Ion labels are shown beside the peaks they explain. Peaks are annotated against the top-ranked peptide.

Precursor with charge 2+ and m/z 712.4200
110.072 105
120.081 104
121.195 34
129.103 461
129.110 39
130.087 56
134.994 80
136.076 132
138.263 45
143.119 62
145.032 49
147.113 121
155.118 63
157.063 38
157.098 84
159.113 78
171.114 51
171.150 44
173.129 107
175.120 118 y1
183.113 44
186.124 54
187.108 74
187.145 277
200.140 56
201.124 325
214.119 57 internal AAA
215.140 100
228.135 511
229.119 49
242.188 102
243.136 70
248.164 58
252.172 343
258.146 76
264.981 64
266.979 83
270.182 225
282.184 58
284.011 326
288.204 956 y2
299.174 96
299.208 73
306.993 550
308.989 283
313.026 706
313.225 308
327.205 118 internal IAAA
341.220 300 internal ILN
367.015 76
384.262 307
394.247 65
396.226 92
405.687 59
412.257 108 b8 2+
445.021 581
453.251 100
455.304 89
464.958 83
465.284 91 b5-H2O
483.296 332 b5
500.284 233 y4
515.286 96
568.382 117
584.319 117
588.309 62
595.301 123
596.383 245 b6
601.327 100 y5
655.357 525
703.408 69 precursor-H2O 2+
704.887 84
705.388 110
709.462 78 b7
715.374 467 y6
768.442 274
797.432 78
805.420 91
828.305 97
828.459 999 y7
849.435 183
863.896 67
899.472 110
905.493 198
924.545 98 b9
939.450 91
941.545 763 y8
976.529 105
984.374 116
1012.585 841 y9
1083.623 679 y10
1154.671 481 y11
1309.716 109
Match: RIAAAILNTPDLR, fairly confident, 90%
Modified residues: none; Formula: C62H110N20O18; Calculated mass: 1422.8307 Da; Error: -3.7 ppm; Explained intensity: 40%; Cleavages seen: 10 of 12; Protein match: Aspartate aminotransferase, mitochondrial (GOT2, P00505); Position in protein: 325-337; Organism: Homo sapiens; Precursor neutral mass: 1422.825 Da; Order not fixed by the main ion series: R1-I2, P10-D11

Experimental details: Organism: Homo sapiens. For these spectra the fragmentation method was HCD.